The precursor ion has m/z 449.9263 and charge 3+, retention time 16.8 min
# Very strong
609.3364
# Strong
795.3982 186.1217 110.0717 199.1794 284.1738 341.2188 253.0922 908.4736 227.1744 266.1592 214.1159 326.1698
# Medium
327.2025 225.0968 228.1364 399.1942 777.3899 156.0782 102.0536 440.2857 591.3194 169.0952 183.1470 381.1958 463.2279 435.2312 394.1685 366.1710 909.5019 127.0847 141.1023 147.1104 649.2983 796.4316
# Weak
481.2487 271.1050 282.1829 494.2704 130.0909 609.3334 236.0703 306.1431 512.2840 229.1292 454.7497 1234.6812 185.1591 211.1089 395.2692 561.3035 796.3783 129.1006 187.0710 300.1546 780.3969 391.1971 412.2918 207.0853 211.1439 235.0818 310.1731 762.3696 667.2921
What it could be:
  IINVIGEPIDHK (confident, 99%)
Modifications: none
Molecular formula: C61H102N16O18
Theoretical neutral mass: 1346.7558 Da
Precursor error: +0.9 ppm
Share of listed intensity explained: 69%
Neutral mass: 1346.757 Da
Order taken from the database: G6-E7
Ion assignments:
102.0536 immonium E
110.0717 immonium H
147.1104 y1
187.0710 int(GE)
199.1794 a2
211.1439 int(PI)
225.0968 int(DH-CO)
227.1744 b2
228.1364 int(IN)
253.0922 int(DH)
266.1592 y2-H2O
284.1738 y2
300.1546 int(IGE)
326.1698 int(PID)
327.2025 int(INV)
341.2188 b3
399.1942 y3
412.2918 a4
440.2857 b4
454.7497 y8(2+)
463.2279 int(PIDH)
494.2704 y4-H2O
512.2840 y4
561.3035 y10(2+)
591.3194 y5-H2O
609.3334 y11-NH3(2+)
609.3364 y5
777.3899 y7-H2O
795.3982 y7
908.4736 y8
1234.6812 y11

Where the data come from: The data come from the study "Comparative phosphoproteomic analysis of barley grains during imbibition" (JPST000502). The sample: organism: Hordeum vulgare; strain: Golden Promise; material: embryo; extract: phosphopeptide enrichment (HAMMOC, titania). The protein sample was treated with trypsin for digestion. Acquisition instrument: TripleTOF 5600.